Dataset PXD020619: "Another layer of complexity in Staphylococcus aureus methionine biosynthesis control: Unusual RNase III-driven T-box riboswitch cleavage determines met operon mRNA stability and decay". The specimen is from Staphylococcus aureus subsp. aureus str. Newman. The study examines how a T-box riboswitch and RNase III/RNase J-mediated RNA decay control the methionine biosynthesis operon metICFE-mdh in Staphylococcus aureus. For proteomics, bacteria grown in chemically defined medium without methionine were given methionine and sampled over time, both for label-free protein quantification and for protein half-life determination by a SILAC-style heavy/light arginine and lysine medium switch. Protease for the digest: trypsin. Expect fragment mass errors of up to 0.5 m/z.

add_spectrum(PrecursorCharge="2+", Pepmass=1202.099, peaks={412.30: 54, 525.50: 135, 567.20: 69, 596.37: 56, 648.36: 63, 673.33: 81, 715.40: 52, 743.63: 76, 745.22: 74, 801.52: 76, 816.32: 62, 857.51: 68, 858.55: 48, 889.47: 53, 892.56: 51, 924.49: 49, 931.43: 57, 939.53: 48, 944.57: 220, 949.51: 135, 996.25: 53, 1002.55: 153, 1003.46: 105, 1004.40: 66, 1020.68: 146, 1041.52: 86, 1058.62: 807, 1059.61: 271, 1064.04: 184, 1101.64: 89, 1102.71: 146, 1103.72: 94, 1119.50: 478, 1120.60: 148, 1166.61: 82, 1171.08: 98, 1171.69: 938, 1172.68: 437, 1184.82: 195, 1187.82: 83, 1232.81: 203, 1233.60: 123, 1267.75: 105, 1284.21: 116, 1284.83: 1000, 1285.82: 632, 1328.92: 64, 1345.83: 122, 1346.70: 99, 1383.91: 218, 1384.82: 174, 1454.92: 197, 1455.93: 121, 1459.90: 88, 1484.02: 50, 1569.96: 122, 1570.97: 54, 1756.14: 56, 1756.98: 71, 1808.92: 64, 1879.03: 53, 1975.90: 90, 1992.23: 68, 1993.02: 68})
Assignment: IYQNEDADAVIINSNFAIEQK(+8.01)
Posterior probability: 0.99
Modifications: a heavy SILAC label on K21; Elemental formula: C99[13C]6H163N25[15N]2O37; Matched intensity: 79%; Backbone bonds with an ion: 14 of 20; Protein match: Lipoprotein (NWMN_0782, A0A0H3K6X5); Organism: Staphylococcus aureus
Fragment matches: 412.30 (y3) | 525.50 (y4) | 596.37 (y5) | 648.36 (b5) | 743.63 (y6) | 816.32 (b7-H2O) | 857.51 (y7) | 858.55 (y7 13C) | 931.43 (b8-H2O) | 944.57 (y8) | 949.51 (b8) | 1002.55 (b9-H2O) | 1020.68 (b9) | 1058.62 (y9) | 1059.61 (y9 13C) | 1064.04 (y19(2+)) | 1101.64 (b10-H2O) | 1119.50 (b10) | 1120.60 (b10 13C) | 1171.69 (y10) | 1172.68 (y10 13C) | 1232.81 (b11) | 1267.75 (y11-NH3) | 1284.83 (y11) | 1285.82 (y11 13C) | 1345.83 (b12) | 1346.70 (b12 13C) | 1383.91 (y12) | 1384.82 (y12 13C) | 1454.92 (y13) | 1455.93 (y13 13C) | 1459.90 (b13) | 1569.96 (y14) | 1570.97 (y14 13C) | 1756.14 (y16) | 1756.98 (y16 13C) | 1879.03 (b17) | 1992.23 (b18)